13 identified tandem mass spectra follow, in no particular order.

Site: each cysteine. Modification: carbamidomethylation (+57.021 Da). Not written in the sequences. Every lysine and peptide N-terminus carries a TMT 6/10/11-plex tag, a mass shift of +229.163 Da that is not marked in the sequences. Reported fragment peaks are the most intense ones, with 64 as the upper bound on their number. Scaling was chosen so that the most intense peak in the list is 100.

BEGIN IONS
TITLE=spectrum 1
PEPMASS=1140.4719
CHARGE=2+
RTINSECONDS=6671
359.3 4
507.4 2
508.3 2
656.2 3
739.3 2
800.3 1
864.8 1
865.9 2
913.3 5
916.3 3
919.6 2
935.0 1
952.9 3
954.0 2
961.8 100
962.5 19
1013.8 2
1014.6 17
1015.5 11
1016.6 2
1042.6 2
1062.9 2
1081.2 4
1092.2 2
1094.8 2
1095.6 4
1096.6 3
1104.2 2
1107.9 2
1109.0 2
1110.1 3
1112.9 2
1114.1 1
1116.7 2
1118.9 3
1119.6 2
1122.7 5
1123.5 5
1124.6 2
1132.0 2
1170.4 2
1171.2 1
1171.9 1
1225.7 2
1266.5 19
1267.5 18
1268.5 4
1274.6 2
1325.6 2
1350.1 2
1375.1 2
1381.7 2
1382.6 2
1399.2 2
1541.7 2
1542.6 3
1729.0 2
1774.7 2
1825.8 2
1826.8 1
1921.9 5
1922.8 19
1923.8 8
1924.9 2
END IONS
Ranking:
1) EPPWCDGSYCYECTAR 90%
Formula: C94[13C]4H139N24[15N]O32S3; Calculated monoisotopic mass: 2278.9285 Da; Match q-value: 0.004; Protein: Rabankyrin-5 (ANKFY1, Q9P2R3); Protein positions: 1101-1116; Protein's organism: Homo sapiens; Neutral mass: 2278.929 Da; Order not shown by the fragments: P2-W4, C5-D6, G7-S8, Y9-R16
Labelled peaks: 359.3 = b(1); 961.8 = y(15)(2+); 1014.6 = b(6); 1015.5 = b(6) iso1; 1122.7 = y(8); 1123.5 = y(8) iso1; 1266.5 = y(10); 1267.5 = y(10) iso1; 1541.7 = y(12); 1921.9 = y(15)

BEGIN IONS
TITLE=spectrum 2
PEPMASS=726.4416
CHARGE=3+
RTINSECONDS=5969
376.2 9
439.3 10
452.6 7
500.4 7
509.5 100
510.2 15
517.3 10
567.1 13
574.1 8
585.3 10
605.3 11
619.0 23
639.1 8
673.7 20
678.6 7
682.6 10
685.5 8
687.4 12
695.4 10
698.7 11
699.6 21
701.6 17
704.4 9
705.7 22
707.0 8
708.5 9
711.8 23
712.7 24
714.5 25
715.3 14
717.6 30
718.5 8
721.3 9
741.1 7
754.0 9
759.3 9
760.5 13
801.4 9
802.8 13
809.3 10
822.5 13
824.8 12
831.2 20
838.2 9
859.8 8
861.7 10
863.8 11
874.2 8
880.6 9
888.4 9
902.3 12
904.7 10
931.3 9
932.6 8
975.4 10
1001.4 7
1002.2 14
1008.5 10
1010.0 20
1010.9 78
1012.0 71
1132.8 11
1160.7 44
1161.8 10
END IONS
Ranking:
1) STVTVNTIDLGNKK 99%
Formula: C87[13C]12H172N21[15N]3O29; Calculated monoisotopic mass: 2176.3036 Da; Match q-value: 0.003; Protein: Inositol 1,4,5-trisphosphate-gated calcium channel ITPR2 (ITPR2, Q14571); Protein positions: 1823-1836; Protein's organism: Homo sapiens; Neutral mass: 2176.303 Da; Order not shown by the fragments: T4-V5, N6-T7, G11-K13
Labelled peaks: 376.2 = y(1); 509.5 = y(5)(2+); 517.3 = b(3); 567.1 = y(6)(2+); 717.6 = b(5); 718.5 = b(5) iso1; 831.2 = y(11)(2+); 880.6 = y(12)(2+); 904.7 = y(4); 931.3 = y(13)(2+); 932.6 = b(7); 1132.8 = y(6); 1160.7 = b(9); 1161.8 = b(9) iso1

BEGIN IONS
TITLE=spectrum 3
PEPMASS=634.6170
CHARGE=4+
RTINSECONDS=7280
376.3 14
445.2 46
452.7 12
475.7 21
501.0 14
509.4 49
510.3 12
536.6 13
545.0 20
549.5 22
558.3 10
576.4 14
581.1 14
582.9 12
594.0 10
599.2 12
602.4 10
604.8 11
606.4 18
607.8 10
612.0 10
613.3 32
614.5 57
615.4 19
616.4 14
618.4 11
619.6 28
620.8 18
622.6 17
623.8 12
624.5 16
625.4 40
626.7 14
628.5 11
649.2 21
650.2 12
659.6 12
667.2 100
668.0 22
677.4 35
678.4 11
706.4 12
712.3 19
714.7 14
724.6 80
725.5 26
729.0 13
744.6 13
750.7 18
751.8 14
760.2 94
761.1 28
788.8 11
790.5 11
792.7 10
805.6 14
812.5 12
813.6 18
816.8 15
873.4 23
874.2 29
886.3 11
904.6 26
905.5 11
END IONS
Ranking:
1) QSMTLNLADPVGSLKPHLR 99%
Formula: C106[13C]8H193N29[15N]2O31S; Calculated monoisotopic mass: 2534.4409 Da; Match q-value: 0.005; Protein: Transcription factor Jun (JUN, P05412); Protein positions: 36-54; Protein's organism: Homo sapiens; Neutral mass: 2534.439 Da; Order not shown by the fragments: Q1-M3, P10-G12, S13-R19
Labelled peaks: 445.2 = b(2) or y(10)(3+); 576.4 = b(3); 602.4 = b(9)(2+); 667.2 = y(10)(2+); 677.4 = b(4); 678.4 = b(4) iso1; 724.6 = y(11)(2+); 729.0 = b(12)(2+); 760.2 = y(12)(2+); 790.5 = b(5); 816.8 = y(13)(2+); 904.6 = b(6); 905.5 = b(6) iso1

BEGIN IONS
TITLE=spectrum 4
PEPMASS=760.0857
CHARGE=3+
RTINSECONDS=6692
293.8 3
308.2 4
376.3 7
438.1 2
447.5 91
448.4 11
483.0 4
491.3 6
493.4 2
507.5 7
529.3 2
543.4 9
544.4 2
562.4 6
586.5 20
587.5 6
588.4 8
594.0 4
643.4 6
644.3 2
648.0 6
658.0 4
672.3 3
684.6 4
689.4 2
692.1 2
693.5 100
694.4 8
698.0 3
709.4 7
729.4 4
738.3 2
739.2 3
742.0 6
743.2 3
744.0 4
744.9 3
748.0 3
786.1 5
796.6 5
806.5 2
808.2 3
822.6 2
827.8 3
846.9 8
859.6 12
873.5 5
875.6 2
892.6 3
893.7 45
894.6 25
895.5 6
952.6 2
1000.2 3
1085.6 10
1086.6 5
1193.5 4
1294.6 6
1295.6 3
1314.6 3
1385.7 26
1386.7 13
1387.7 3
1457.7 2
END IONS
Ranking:
1) EGGAVGGQDGEQAPPLPIK 90%
Formula: C94[13C]8H166N24[15N]2O32; Calculated monoisotopic mass: 2277.2371 Da; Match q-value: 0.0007; Protein: Low-density lipoprotein receptor-related protein 10 (LRP10, Q7Z4F1); Protein positions: 601-619; Protein's organism: Homo sapiens; Neutral mass: 2277.235 Da; Order not shown by the fragments: E1-V5, G6-G10, P15-L16, P17-I18
Labelled peaks: 293.8 = y(3)(2+); 376.3 = y(1); 447.5 = y(6)(2+); 483.0 = y(7)(2+); 529.3 = b(10)(2+); 586.5 = y(3); 587.5 = y(3) iso1; 594.0 = b(11)(2+); 643.4 = b(5); 644.3 = b(5) iso1; 658.0 = b(12)(2+); 693.5 = b(13)(2+); 729.4 = a(7); 742.0 = b(14)(2+); 796.6 = y(5); 846.9 = b(16)(2+); 875.6 = y(6)-H2O; 893.7 = y(6); 894.6 = y(6) iso1; 1314.6 = b(12); 1385.7 = b(13); 1386.7 = b(13) iso1

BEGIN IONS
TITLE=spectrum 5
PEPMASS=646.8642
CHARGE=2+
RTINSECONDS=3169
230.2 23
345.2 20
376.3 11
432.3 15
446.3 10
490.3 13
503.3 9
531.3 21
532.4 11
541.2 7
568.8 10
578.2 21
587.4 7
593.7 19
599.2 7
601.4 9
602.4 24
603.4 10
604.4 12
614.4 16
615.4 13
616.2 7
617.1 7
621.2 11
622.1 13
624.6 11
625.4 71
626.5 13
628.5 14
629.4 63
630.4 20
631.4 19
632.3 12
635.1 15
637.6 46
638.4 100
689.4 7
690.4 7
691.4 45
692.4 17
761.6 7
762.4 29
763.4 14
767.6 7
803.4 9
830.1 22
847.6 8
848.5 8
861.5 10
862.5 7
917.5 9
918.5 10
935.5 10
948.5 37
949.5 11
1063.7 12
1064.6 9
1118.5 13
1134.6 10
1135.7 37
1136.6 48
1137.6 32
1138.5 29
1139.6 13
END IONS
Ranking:
1) DSVASNNK 98%
Formula: C48[13C]8H95N13[15N]2O19; Calculated monoisotopic mass: 1291.7138 Da; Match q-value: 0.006; Protein: Nucleolar protein 8 (NOL8, Q76FK4); Protein positions: 591-598; Protein's organism: Homo sapiens; Neutral mass: 1291.714 Da; Order not shown by the fragments: none
Labelled peaks: 345.2 = b(1); 376.3 = y(1); 432.3 = b(2); 490.3 = y(2); 503.3 = a(3); 531.3 = b(3); 587.4 = y(3)-NH3; 602.4 = b(4); 603.4 = b(4) iso1; 604.4 = y(3); 637.6 = precursor-H2O(2+); 689.4 = b(5); 691.4 = y(4); 692.4 = y(4) iso1; 762.4 = y(5); 763.4 = y(5) iso1; 803.4 = b(6); 861.5 = y(6); 862.5 = y(6) iso1; 917.5 = b(7); 948.5 = y(7); 949.5 = y(7) iso1

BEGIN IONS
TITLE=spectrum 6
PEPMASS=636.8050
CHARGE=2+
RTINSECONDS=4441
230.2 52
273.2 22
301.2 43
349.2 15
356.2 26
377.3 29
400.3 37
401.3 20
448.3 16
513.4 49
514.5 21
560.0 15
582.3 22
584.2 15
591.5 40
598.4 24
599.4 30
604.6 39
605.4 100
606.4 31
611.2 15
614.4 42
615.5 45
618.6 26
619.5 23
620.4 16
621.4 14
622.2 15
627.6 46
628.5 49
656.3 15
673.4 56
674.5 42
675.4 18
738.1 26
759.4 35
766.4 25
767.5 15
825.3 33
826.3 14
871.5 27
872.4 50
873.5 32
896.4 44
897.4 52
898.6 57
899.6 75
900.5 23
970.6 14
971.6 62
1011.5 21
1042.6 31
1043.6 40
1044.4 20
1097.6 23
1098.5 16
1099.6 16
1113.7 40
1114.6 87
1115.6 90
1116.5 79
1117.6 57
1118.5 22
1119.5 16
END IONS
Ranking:
1) FASACMNSR 90%
Formula: C49[13C]4H86N15[15N]O16S2; Calculated monoisotopic mass: 1271.5954 Da; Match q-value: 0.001; Neutral mass: 1271.595 Da; Order not shown by the fragments: A4-C5, S8-R9
Labelled peaks: 349.2 = a(1); 377.3 = b(1); 448.3 = b(2); 627.6 = precursor-H2O(2+); 738.1 = y(6); 766.4 = b(5); 767.5 = b(5) iso1; 825.3 = y(7); 826.3 = y(7) iso1; 896.4 = y(8); 897.4 = b(6); 1011.5 = b(7)

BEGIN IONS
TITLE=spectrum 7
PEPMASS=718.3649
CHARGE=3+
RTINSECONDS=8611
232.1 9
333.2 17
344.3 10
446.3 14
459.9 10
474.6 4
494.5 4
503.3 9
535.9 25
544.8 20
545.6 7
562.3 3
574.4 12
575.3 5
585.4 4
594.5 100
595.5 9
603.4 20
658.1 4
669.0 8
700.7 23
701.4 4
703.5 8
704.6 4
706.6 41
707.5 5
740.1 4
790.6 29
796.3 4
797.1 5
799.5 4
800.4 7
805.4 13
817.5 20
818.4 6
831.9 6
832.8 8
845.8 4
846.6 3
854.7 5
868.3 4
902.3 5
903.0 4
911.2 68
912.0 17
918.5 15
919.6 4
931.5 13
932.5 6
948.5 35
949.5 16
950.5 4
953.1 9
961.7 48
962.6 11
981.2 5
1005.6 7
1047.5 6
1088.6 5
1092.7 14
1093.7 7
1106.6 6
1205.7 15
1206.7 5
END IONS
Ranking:
1) DMLSELSTVMNEQITGR 99%
Formula: C86[13C]4H154N23[15N]O32S2; Calculated monoisotopic mass: 2152.0707 Da; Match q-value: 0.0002; Protein: Dedicator of cytokinesis protein 10 (DOCK10, Q96BY6); Protein positions: 2136-2152; Protein's organism: Homo sapiens; Neutral mass: 2152.073 Da; Order not shown by the fragments: D1-E5, G16-R17
Labelled peaks: 232.1 = y(2); 333.2 = y(3); 446.3 = y(4); 459.9 = b(6)(2+); 503.3 = b(7)(2+); 544.8 = b(8)-H2O(2+); 574.4 = y(5); 575.3 = y(5) iso1; 594.5 = b(9)-H2O(2+); 603.4 = b(9)(2+); 669.0 = b(10)(2+); 703.5 = y(6); 704.6 = y(6) iso1; 790.6 = b(12)(2+); 799.5 = y(7)-H2O; 800.4 = y(7)-NH3; 805.4 = b(5); 817.5 = y(7); 818.4 = y(7) iso1; 854.7 = b(13)(2+); 911.2 = b(14)(2+); 918.5 = b(6); 919.6 = b(6) iso1; 931.5 = y(8)-NH3; 932.5 = y(8)-NH3 iso1; 948.5 = y(8); 949.5 = y(8) iso1; 961.7 = b(15)(2+); 1005.6 = b(7); 1047.5 = y(9); 1088.6 = b(8)-H2O; 1106.6 = b(8); 1205.7 = b(9); 1206.7 = b(9) iso1

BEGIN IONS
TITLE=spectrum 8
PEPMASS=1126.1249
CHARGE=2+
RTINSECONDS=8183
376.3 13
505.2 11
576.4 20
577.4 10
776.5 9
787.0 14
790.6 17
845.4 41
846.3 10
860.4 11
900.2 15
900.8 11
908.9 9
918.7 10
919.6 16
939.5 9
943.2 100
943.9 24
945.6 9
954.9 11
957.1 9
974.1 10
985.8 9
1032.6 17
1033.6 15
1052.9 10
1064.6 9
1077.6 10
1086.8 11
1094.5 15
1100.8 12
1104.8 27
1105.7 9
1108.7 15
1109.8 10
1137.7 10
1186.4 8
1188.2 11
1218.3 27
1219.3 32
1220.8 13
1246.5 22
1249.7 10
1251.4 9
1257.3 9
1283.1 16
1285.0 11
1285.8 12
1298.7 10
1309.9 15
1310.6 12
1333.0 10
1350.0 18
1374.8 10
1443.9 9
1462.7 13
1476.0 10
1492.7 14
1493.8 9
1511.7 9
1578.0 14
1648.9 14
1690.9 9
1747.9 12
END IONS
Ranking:
1) VSSTATTQDVIETLAEK 99%
Formula: C91[13C]8H169N21[15N]2O35; Calculated monoisotopic mass: 2250.2361 Da; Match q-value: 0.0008; Protein: Afadin (AFDN, P55196); Protein positions: 62-78; Protein's organism: Homo sapiens; Neutral mass: 2250.235 Da; Order not shown by the fragments: V1-S2, S3-T6, D9-V10, T13-L14
Labelled peaks: 376.3 = y(1); 505.2 = y(2); 576.4 = y(3); 577.4 = y(3) iso1; 776.5 = b(6); 790.6 = y(5); 918.7 = y(15)(2+); 919.6 = y(6); 1032.6 = y(7); 1219.3 = b(10); 1246.5 = y(9); 1374.8 = y(10); 1476.0 = y(11)

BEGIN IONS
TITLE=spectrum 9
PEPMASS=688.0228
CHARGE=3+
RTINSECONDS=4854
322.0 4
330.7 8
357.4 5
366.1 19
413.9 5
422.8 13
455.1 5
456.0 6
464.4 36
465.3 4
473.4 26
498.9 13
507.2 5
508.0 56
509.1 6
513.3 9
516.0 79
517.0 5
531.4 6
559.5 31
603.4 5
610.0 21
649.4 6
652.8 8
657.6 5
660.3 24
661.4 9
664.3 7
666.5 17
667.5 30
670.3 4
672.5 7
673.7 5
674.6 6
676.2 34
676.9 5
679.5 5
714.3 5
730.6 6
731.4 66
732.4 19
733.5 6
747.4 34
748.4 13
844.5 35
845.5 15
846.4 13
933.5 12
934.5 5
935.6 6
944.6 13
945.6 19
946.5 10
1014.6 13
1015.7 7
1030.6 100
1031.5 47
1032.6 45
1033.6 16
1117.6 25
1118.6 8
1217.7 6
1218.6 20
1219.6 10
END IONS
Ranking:
1) SASQGALTSPSVSFSNHR 99%
Formula: C84[13C]4H141N26[15N]O30; Calculated monoisotopic mass: 2061.0442 Da; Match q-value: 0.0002; Protein: Rho GTPase-activating protein 21 (ARHGAP21, Q5T5U3); Protein positions: 475-492; Protein's organism: Homo sapiens; Neutral mass: 2061.047 Da; Order not shown by the fragments: S1-Q4, G5-A6, S13-F14, S15-H17
Labelled peaks: 422.8 = b(7)(2+); 473.4 = b(8)(2+); 508.0 = b(9)-H2O(2+); 513.3 = y(4); 516.0 = y(9)(2+); 559.5 = y(10)(2+); 603.4 = b(4); 610.0 = y(11)(2+); 649.4 = b(12)-H2O(2+); 660.3 = y(5) or b(5); 666.5 = y(12)(2+); 714.3 = b(6)-NH3; 730.6 = y(14)(2+); 731.4 = b(6); 732.4 = b(6) iso1; 747.4 = y(6); 748.4 = y(6) iso1; 844.5 = b(7); 845.5 = b(7) iso1; 846.4 = y(7); 933.5 = y(8); 934.5 = y(8) iso1; 935.6 = b(17)-H2O(2+); 944.6 = b(17)(2+); 945.6 = b(8); 946.5 = b(8) iso1; 1014.6 = b(9)-H2O; 1015.7 = b(9)-H2O iso1; 1030.6 = y(9); 1031.5 = y(9) iso1; 1117.6 = y(10); 1118.6 = y(10) iso1; 1218.6 = y(11); 1219.6 = y(11) iso1

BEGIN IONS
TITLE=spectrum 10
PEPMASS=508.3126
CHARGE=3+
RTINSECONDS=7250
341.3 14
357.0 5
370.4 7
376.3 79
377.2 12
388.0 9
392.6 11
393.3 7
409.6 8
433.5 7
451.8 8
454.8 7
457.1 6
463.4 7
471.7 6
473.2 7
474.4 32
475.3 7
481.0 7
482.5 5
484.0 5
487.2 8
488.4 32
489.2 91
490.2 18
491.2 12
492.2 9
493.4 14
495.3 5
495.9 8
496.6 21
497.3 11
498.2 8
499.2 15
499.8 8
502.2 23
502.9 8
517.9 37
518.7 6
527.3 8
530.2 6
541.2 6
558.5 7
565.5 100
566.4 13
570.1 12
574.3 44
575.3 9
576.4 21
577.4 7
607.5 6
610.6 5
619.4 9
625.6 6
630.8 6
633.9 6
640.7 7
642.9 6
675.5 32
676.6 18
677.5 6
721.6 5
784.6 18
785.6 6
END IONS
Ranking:
1) VPSSLAYSLK 90%
Formula: C65[13C]8H121N13[15N]2O19; Calculated monoisotopic mass: 1521.9172 Da; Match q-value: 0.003; Protein: Inner centromere protein (INCENP, Q9NQS7); Protein positions: 907-916; Protein's organism: Homo sapiens; Neutral mass: 1521.916 Da; Order not shown by the fragments: V1-A6
Labelled peaks: 376.3 = y(1); 377.2 = y(1) iso1; 392.6 = b(6)(2+); 474.4 = b(7)(2+); 489.2 = y(2); 490.2 = y(2) iso1; 517.9 = b(8)(2+); 565.5 = b(9)-H2O(2+); 574.3 = b(9)(2+); 576.4 = y(3); 577.4 = y(3) iso1; 784.6 = b(6); 785.6 = b(6) iso1

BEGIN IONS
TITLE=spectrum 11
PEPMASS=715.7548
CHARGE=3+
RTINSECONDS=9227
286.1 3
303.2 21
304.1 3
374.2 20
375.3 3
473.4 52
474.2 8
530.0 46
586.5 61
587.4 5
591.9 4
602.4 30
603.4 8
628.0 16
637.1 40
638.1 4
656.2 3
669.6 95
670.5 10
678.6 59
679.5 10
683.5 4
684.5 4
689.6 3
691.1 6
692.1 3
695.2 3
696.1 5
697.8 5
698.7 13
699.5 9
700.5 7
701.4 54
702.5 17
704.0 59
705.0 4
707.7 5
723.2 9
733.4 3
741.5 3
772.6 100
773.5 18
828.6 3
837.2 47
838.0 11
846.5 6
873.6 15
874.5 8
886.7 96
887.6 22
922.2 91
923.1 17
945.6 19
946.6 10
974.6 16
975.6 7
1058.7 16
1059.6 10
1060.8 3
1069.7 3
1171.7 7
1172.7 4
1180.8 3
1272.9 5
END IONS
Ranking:
1) LIQDFVLLTTAVEVAQR 99%
Formula: C95[13C]4H166N23[15N]O28; Calculated monoisotopic mass: 2144.2408 Da; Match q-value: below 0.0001; Protein: SH3 domain-binding protein 4 (SH3BP4, Q9P0V3); Protein positions: 840-856; Protein's organism: Homo sapiens; Neutral mass: 2144.243 Da; Order not shown by the fragments: L1-F5, T10-A11, Q16-R17
Labelled peaks: 286.1 = y(2)-NH3; 303.2 = y(2); 374.2 = y(3); 375.3 = y(3) iso1; 473.4 = y(4); 474.2 = y(4) iso1; 530.0 = b(7)(2+); 586.5 = b(8)(2+); 591.9 = y(11)-H2O(2+); 602.4 = y(5); 603.4 = y(5) iso1; 628.0 = b(9)-H2O(2+); 637.1 = b(9)(2+); 678.6 = b(10)-H2O(2+); 683.5 = y(6)-H2O; 701.4 = y(6); 702.5 = y(6) iso1; 723.2 = b(11)(2+); 837.2 = b(13)(2+); 846.5 = b(5); 873.6 = y(8); 874.5 = y(8) iso1; 886.7 = b(14)(2+); 922.2 = b(15)(2+); 945.6 = b(6); 946.6 = b(6) iso1; 974.6 = y(9); 975.6 = y(9) iso1; 1058.7 = b(7); 1059.6 = b(7) iso1; 1069.7 = y(10)-H2O; 1171.7 = b(8); 1172.7 = b(8) iso1; 1272.9 = b(9)

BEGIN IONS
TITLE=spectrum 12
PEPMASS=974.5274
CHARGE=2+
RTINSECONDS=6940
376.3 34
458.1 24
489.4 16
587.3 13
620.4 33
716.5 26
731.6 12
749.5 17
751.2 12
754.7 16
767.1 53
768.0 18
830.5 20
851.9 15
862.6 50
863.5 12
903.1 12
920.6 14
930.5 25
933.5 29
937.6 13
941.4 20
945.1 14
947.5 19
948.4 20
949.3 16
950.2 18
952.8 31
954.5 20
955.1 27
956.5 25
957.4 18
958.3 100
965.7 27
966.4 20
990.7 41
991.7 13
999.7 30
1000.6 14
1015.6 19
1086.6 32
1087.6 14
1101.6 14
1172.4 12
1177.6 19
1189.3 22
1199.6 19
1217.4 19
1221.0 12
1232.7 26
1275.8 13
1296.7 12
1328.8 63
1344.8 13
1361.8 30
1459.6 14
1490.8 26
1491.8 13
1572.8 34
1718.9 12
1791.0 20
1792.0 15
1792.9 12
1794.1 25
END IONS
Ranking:
1) VEEENQGALEMIK 99%
Formula: C78[13C]8H144N18[15N]2O28S; Calculated monoisotopic mass: 1947.0389 Da; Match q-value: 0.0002; Protein: Cytospin-B (SPECC1, Q5M775); Protein positions: 498-510; Protein's organism: Homo sapiens; Neutral mass: 1947.040 Da; Order not shown by the fragments: V1-E2
Labelled peaks: 376.3 = y(1); 489.4 = y(2); 587.3 = b(3); 620.4 = y(3); 716.5 = b(4); 749.5 = y(4); 830.5 = b(5); 862.6 = y(5); 863.5 = y(5) iso1; 930.5 = a(6); 933.5 = y(6); 941.4 = b(6)-NH3; 965.7 = precursor-H2O(2+); 990.7 = y(7); 991.7 = y(7) iso1; 1015.6 = b(7); 1086.6 = b(8); 1087.6 = b(8) iso1; 1199.6 = b(9); 1232.7 = y(9); 1328.8 = b(10); 1344.8 = y(10)-NH3; 1361.8 = y(10); 1459.6 = b(11); 1490.8 = y(11); 1491.8 = y(11) iso1; 1572.8 = b(12)

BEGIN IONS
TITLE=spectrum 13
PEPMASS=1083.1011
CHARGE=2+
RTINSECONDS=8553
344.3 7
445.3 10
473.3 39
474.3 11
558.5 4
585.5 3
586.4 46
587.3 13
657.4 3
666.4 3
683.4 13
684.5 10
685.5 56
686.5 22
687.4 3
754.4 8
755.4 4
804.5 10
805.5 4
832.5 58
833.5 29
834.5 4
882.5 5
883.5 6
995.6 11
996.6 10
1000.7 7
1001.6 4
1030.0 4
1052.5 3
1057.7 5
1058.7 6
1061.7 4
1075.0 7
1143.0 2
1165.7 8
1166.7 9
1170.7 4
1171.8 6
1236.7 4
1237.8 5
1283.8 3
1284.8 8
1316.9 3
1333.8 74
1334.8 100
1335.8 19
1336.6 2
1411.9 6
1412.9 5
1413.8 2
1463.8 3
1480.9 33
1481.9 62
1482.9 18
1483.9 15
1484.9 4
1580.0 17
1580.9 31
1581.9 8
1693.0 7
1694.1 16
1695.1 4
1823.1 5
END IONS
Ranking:
1) NEIVFPAGILQAPFYTR 99%
Formula: C100[13C]4H158N23[15N]O26; Calculated monoisotopic mass: 2164.1884 Da; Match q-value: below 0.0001; Protein: Endothelin-converting enzyme 1 (ECE1, P42892); Protein positions: 574-590; Protein's organism: Homo sapiens; Neutral mass: 2164.188 Da; Order not shown by the fragments: I3-V4, P13-R17
Labelled peaks: 344.3 = b(1); 445.3 = a(2); 473.3 = b(2); 474.3 = b(2) iso1; 558.5 = a(3); 586.4 = y(4) or b(3); 657.4 = a(4); 666.4 = y(5)-NH3; 683.4 = y(5); 685.5 = b(4); 686.5 = b(4) iso1; 754.4 = y(6); 755.4 = y(6) iso1; 804.5 = a(5); 832.5 = b(5); 833.5 = b(5) iso1; 882.5 = y(7); 995.6 = y(8); 1000.7 = b(7); 1001.6 = b(7) iso1; 1057.7 = b(8); 1165.7 = y(10); 1170.7 = b(9); 1236.7 = y(11); 1283.8 = b(10); 1316.9 = y(12)-NH3; 1333.8 = y(12); 1411.9 = b(11); 1412.9 = b(11) iso1; 1463.8 = y(13)-NH3; 1480.9 = y(13); 1580.0 = y(14) or b(13); 1693.0 = y(15)

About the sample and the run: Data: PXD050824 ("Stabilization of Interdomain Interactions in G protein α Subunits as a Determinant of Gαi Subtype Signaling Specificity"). The material is from Homo sapiens. Cleaved with trypsin. Measured on Orbitrap Fusion (CID). Fragment masses are of low resolution, good to about 0.5 m/z.